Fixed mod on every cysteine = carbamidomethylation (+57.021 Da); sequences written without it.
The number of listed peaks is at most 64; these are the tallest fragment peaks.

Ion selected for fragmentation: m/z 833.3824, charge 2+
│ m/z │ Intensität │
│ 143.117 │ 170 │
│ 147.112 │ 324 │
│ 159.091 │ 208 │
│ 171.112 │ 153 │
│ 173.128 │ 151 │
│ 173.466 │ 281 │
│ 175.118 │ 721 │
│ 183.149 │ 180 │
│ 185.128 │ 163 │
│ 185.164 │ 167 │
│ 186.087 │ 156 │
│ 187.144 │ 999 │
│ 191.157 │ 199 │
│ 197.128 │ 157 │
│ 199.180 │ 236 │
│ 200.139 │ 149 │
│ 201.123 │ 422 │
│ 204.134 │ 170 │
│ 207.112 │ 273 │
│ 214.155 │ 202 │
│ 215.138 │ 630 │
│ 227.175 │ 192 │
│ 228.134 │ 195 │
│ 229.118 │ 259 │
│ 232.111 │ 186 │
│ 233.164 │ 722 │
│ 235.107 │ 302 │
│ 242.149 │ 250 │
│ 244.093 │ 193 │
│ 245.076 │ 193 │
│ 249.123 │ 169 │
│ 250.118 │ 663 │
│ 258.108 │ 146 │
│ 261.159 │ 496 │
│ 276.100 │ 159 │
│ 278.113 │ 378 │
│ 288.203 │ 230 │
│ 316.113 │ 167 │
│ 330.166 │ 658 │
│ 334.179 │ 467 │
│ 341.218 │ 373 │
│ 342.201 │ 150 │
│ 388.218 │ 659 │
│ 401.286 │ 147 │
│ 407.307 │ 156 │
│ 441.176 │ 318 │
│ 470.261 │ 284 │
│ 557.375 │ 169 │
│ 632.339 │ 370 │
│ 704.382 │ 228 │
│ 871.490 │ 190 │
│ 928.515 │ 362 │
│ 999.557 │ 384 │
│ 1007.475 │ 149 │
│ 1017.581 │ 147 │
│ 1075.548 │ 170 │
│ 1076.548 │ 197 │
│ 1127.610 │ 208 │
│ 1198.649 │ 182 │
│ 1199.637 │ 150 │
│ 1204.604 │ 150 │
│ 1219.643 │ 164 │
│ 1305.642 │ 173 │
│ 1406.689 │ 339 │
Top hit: NYYALDM(ox)FPFPSGK, probable
PTMs: oxidation on M7 | Molecular formula: C79H108N16O22S | Precursor mass error: -2.5 ppm | Bond coverage: 6 of 13 | Order taken from the database: N1-Y2, A4-F8, P9-F10, P11-S12
Peak annotations:
  250.118 a(2)
  388.218 y(4)
  278.113 b(2)
  632.339 y(6)
  147.112 y(1)
  441.176 b(3)
  204.134 y(2)

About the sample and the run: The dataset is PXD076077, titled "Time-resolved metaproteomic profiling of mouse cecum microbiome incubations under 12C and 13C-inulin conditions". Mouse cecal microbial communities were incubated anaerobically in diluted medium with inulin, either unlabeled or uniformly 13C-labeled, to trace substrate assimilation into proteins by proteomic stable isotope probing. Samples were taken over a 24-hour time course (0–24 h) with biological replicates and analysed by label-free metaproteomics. The enzyme used for digestion was trypsin. Acquisition: HCD on Orbitrap Fusion.